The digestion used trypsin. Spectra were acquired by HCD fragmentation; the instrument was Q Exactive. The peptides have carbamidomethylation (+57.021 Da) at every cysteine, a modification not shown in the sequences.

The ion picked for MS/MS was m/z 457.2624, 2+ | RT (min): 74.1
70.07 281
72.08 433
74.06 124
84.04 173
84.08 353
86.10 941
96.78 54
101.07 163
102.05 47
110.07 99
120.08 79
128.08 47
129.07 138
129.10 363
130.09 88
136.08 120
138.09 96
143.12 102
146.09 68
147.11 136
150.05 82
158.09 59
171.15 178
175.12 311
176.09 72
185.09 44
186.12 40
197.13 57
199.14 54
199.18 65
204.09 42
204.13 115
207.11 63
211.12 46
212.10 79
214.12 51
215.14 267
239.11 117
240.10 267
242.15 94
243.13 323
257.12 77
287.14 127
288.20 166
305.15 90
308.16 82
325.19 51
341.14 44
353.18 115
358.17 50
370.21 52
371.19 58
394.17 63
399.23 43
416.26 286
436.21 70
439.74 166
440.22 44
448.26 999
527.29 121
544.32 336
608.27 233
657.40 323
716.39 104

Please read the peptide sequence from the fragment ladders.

The 2+ precursor at m/z 457.2624 corresponds to a neutral mass of 912.510 Da.

y series, reading in from the C-terminus, initial value water plus a proton (19.018):
y1 175.12: +156.10 = R
y2 288.20: +113.08 = L/I
y3 416.26: +128.06 = Q
y4 544.32: +128.06 = Q
y5 657.40: +113.08 = L/I
Final y -> MH+: 256.12 = tentatively Q + Q

b ions: N-terminus first, starting mass one proton (1.007):
b2 257.12: +256.11 = tentatively Q + Q
b3 370.21: +113.09 = L/I

From these steps alone: <gap 256.11>LQQLR. Mass does not tell L from I, so L stands for either.

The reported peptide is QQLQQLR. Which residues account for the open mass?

256.11: QQ, 256.117 by calculation
Its calculated mass is 912.514 Da, and the precursor gives 912.510.

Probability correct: 0.99
Fragment assignments: 448.26 precursor-H2O++, 86.10 imm(L/I), 544.32 y4, 657.40 y5, 175.12 y1, 416.26 y3, 240.10 b2-NH3, 84.04 imm(Q-NH3), 288.20 y2, 101.07 a1, 527.29 y4-NH3, 239.11 b2-H2O, 353.18 b3-NH3, 242.15 int. QL, 257.12 b2, 158.09 y1-NH3, 370.21 b3, 399.23 y3-NH3